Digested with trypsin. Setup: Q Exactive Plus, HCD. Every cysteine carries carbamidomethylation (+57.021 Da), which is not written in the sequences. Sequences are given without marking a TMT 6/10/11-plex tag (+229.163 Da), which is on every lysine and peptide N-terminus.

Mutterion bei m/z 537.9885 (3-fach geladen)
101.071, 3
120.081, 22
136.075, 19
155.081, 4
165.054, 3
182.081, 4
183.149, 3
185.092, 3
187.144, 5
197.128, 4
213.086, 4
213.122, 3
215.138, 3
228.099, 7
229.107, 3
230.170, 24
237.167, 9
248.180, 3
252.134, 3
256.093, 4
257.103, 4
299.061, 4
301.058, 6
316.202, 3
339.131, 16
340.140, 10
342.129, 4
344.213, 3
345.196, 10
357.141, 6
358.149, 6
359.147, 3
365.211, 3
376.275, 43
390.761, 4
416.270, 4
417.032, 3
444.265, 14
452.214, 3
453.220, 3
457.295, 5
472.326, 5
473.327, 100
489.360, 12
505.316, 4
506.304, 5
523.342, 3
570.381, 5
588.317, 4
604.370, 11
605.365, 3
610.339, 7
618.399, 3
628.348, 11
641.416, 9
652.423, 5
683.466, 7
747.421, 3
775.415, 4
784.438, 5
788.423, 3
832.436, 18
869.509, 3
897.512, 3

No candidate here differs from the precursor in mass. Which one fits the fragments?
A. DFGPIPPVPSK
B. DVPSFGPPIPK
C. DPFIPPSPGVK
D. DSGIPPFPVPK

DVPSFGPPIPK (B).

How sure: high
Peak annotations:
* 120.08 = F immonium
* 155.08 = GP internal
* 185.09 = PS internal
* 197.13 = VP internal
* 230.17 = cleaved tag
* 237.17 = y2++
* 252.13 = GPP internal
* 345.20 = b1
* 376.28 = y1
* 390.76 = y5++
* 416.27 = a2
* 444.27 = b2
* 473.33 = y2
* 610.34 = b4-H2O
* 628.35 = b4
* 683.47 = y4
* 747.42 = a5
* 775.42 = b5
* 832.44 = b6